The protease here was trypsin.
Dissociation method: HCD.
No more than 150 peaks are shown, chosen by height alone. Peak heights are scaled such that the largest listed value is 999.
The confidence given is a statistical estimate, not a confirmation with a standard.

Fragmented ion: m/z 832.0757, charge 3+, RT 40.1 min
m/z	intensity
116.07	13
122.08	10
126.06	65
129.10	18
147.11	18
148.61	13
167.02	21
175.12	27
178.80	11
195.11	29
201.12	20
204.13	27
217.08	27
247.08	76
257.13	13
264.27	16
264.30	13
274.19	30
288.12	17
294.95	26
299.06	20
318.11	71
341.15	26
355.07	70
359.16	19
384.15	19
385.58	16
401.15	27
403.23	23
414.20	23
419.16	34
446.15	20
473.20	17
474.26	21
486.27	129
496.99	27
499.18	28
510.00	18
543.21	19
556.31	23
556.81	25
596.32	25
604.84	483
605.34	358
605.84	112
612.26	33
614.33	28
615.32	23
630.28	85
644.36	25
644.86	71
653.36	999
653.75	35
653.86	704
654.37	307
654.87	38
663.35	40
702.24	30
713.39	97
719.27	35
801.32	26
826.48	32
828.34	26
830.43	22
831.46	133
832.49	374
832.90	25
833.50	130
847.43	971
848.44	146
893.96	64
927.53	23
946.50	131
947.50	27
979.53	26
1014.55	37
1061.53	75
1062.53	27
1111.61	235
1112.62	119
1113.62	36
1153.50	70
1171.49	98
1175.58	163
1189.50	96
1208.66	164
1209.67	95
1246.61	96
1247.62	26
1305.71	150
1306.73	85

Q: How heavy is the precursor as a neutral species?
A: That works out to 2493.205 Da: (m/z − 1.00728) × 3.

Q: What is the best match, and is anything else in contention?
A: TDGGDALSEQSGAPPPSTLVQGPQGK
ID confidence: 0.99
Alternative assignments: none

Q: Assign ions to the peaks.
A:
129.10  y1-H2O
147.11  y1
195.11  internal-PP
201.12  internal-LS
204.13  y2
217.08  b2
446.15  b5
486.27  y5
499.18  b6-H2O
556.31  y11^2+
556.81  y11^2+ M+1
596.32  y12-NH3^2+
604.84  y12^2+
605.34  y12^2+ M+1
605.84  y12^2+ M+2
612.26  b7-H2O
614.33  y6
630.28  b7
644.36  y13-H2O^2+
644.86  y13-NH3^2+
653.36  y13^2+
653.86  y13^2+ M+1
654.37  y13^2+ M+2
654.87  y13^2+ M+3
713.39  y7
826.48  y8
828.34  b9-H2O
927.53  y9
1014.55  y10
1111.61  y11
1112.62  y11 M+1
1113.62  y11 M+2
1171.49  b13-H2O
1189.50  b13
1208.66  y12
1209.67  y12 M+1
1305.71  y13